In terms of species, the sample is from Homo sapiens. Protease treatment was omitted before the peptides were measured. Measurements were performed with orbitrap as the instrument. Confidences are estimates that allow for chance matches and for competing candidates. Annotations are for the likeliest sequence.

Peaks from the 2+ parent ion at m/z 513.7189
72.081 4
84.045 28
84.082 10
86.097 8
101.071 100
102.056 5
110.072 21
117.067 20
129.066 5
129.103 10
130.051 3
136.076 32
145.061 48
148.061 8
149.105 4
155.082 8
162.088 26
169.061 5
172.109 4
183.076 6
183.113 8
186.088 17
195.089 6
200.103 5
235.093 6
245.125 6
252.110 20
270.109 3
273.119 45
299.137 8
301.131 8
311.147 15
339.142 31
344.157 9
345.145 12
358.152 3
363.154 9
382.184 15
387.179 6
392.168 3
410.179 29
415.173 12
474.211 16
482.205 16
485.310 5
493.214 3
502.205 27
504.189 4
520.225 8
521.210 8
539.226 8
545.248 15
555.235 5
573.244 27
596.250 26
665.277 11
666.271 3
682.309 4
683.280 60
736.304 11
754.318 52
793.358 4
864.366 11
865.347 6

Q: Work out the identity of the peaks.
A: imm. Q-NH3 84.045, imm. Q 101.071, imm. H 110.072, a2 117.067, imm. Y 136.076, b2 145.061, int. QA-CO 172.109, int. GQ 186.088, int. GH 195.089, int. QA 200.103, a3 245.125, int. GGH 252.110, b3 273.119, int. HY 301.131, int. SGGH 339.142, b4 344.157, y2 345.145, int. GHY 358.152, int. GGHY 415.173, y3 482.205, y4 539.226, y5 596.250, y6 683.280, y7-H2O 736.304, y7 754.318, y8-H2O 864.366, y8-NH3 865.347

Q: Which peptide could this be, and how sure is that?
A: SGQASGGHYY - near certain, 99%

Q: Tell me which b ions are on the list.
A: b2, b3 and b4.

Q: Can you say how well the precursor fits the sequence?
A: Compared with the calculated m/z (513.7174), the error amounts to +2.9 ppm.

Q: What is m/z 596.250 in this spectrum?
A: m/z 596.250 corresponds to y5, i.e. the last 5 residues (GGHYY), charge 1+.

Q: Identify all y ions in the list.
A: y2, y3, y4, y5, y6 and y7.